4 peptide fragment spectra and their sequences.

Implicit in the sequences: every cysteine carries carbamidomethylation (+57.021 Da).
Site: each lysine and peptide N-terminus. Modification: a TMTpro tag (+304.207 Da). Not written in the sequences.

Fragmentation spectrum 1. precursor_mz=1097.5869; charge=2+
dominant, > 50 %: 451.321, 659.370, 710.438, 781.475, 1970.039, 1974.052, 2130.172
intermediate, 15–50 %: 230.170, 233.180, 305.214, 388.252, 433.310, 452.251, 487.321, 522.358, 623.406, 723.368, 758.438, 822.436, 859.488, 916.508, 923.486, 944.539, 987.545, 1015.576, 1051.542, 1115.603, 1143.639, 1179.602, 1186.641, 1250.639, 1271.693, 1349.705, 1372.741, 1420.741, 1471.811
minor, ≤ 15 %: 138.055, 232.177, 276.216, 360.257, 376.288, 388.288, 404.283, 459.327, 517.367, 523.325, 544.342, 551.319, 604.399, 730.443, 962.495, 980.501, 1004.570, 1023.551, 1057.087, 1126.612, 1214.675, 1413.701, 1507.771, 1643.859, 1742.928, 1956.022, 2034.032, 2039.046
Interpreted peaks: y1 at 451.321, y2 at 522.358, y3 at 623.406, y4 at 710.438, y5 at 781.475, y6 at 944.539, y7 at 1015.576, y8 at 1143.639, y9 at 1214.675, y10 at 1271.693, y11 at 1372.741, y12 at 1471.811, y14 at 1643.859, y15 at 1742.928, b1 at 452.251, b2 at 551.319, b4 at 723.368, b5 at 822.436, b6 at 923.486, b7 at 980.501, b8 at 1051.542, b9 at 1179.602, b10 at 1250.639, b11 at 1413.701, y1-18 at 433.310, y8-17 at 1126.612, b2-64 at 487.321, b3-64 at 544.342, b4-64 at 659.370, b5-64 at 758.438, b6-64 at 859.488, b7-64 at 916.508, b7-18 at 962.495, b8-64 at 987.545, b9-64 at 1115.603, b10-64 at 1186.641, b11-64 at 1349.705, b12-64 at 1420.741, b13-64 at 1507.771, a2 at 523.325, a8 at 1023.551, cleaved tag at 305.214
Top hit: M(+15.99)VGDVTGAQAYASTAK
Conf.: 99%
Alternatives: nothing close
Theoretical neutral mass: 2193.1597 Da | Neutral mass: 2193.159 Da | Order taken from the database: G3-D4

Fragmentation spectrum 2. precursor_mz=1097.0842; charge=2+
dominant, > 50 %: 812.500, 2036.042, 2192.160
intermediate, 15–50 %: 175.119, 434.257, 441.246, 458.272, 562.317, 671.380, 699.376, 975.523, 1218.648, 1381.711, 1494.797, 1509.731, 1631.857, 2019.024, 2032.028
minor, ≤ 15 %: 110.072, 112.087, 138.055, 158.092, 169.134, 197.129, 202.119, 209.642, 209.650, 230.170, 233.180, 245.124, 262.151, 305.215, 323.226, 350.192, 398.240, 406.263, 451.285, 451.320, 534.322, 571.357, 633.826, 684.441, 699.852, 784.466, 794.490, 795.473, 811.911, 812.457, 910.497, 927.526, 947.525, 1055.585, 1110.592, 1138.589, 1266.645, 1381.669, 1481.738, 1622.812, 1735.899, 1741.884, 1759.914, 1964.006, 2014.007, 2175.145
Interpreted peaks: y1 at 175.119, y2 at 262.151, y4 at 458.272, y5 at 571.357, y6 at 684.441, y7 at 812.500, y8 at 927.526, y9 at 1055.585, y10 at 1218.648, y11 at 1381.711, y12 at 1494.797, y13 at 1631.857, y14 at 1759.914, b1 at 434.257, b2 at 562.317, b3 at 699.376, b4 at 812.457, b5 at 975.523, b6 at 1138.589, b7 at 1266.645, b7^2+ at 633.826, b8 at 1381.669, b9 at 1509.731, b10 at 1622.812, b10^2+ at 811.911, b11 at 1735.899, y1-17 at 158.092, y2-17 at 245.124, y4-17 at 441.246, y7-18 at 794.490, y7-17 at 795.473, y7-17^2+ at 398.240, y8-17 at 910.497, a1 at 406.263, a2 at 534.322, a3 at 671.380, a4 at 784.466, a5 at 947.525, a6 at 1110.592, a9 at 1481.738, int PV-28 at 169.134, int PV at 197.129, immonium H at 110.072, immonium R-17 at 112.087, cleaved tag at 305.215
Top hit: EQHLYYQDQLLPVSR
Conf.: 99%
Alternatives: nothing close
Theoretical neutral mass: 2192.1551 Da | Neutral mass: 2192.154 Da | Order taken from the database: P12-V13

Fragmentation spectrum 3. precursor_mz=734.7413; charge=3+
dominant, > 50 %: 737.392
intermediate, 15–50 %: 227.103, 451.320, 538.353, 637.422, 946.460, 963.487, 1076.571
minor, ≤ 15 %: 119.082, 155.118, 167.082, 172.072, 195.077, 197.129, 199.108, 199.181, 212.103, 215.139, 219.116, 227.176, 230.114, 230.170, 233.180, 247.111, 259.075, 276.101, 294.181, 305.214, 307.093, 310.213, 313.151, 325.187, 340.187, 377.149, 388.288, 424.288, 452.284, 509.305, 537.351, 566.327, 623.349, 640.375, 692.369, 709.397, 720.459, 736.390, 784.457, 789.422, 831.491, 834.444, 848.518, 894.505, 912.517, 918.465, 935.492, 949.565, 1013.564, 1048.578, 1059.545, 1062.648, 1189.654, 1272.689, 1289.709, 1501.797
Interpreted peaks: y1 at 451.320, y2 at 538.353, y3 at 637.422, y4 at 784.457, y5 at 912.517, y6 at 1013.564, b1 at 452.284, b2 at 509.305, b3 at 566.327, b4 at 623.349, b5 at 737.392, b6 at 834.444, b7 at 963.487, b8 at 1076.571, b9 at 1189.654, y3-18^2+ at 310.213, y4-64 at 720.459, y5-64 at 848.518, y5-18 at 894.505, y6-64 at 949.565, y7-64 at 1062.648, b7-17 at 946.460, b8-17 at 1059.545, b10-18 at 1272.689, b12-64 at 1501.797, a1 at 424.288, a5 at 709.397, a7 at 935.492, a8 at 1048.578, int GN at 172.072, int LT-18 at 197.129, int PE-28 at 199.108, int LL-28 at 199.181, int NP at 212.103, int LT at 215.139, int M(+15.99)V-28 at 219.116, int PE at 227.103, int LL at 227.176, int TQ at 230.114, int M(+15.99)V at 247.111, int QM(+15.99) at 276.101, int PEL at 340.187, int TQM(+15.99) at 377.149, cleaved tag at 305.214
Top hit: FGGGNPELLTQM(+15.99)VSK
Conf.: 99%
Alternatives: nothing close
Theoretical neutral mass: 2201.2011 Da | Protein: Trifunctional enzyme subunit alpha, mitochondrial (HADHA, P40939) | Residues: 611-625 | Species: Homo sapiens | Neutral mass: 2201.202 Da | Order taken from the database: none

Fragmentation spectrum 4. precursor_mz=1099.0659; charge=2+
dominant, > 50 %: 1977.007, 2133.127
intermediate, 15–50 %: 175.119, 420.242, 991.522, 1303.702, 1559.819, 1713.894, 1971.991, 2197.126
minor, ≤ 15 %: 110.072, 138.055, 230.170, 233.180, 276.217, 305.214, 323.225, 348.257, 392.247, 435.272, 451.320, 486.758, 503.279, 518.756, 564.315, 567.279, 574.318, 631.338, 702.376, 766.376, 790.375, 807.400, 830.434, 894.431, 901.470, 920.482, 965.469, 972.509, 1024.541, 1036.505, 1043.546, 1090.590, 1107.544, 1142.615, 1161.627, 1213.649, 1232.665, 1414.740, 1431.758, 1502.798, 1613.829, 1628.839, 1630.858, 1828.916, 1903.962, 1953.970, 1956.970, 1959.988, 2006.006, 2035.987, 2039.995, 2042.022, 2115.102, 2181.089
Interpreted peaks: y1 at 175.119, y3 at 435.272, y4 at 564.315, y6 at 807.400, y7 at 920.482, y8 at 991.522, y9 at 1090.590, y10 at 1161.627, y11 at 1232.665, y12 at 1303.702, y13 at 1431.758, y14 at 1502.798, y15 at 1559.819, y16 at 1630.858, b1 at 420.242, b2 at 567.279, b5 at 766.376, b6 at 894.431, b7 at 965.469, b8 at 1036.505, b9 at 1107.544, y6-17 at 790.375, y13-17 at 1414.740, y16-17 at 1613.829, y17-64 at 1713.894, b2-64 at 503.279, b3-64 at 574.318, b4-64 at 631.338, b5-64 at 702.376, b6-64 at 830.434, b7-64 at 901.470, b8-64 at 972.509, b9-64 at 1043.546, b10-64 at 1142.615, b11-64 at 1213.649, a1 at 392.247, prec at 2197.126, cleaved tag at 305.214
Top hit: DM(+15.99)AGAQAAAVALNEEFLR
Conf.: 99%
Alternatives: nothing close
Theoretical neutral mass: 2196.1170 Da | Protein: Desmoglein-2 (DSG2, Q14126) | Residues: 756-773 | Species: Homo sapiens | Neutral mass: 2196.117 Da | Order taken from the database: N13-E14, F16-L17

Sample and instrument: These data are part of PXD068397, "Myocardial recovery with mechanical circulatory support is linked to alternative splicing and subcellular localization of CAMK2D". The biological source of the sample is Homo sapiens. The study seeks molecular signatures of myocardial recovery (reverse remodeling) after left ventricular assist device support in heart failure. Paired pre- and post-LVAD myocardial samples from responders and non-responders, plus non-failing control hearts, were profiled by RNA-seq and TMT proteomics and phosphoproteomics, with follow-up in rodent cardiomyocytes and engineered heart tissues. The peptides result from digestion with trypsin. The mass spectrometer used for acquisition was Q Exactive HF-X. Note that fragments of known charge are reported as if singly charged.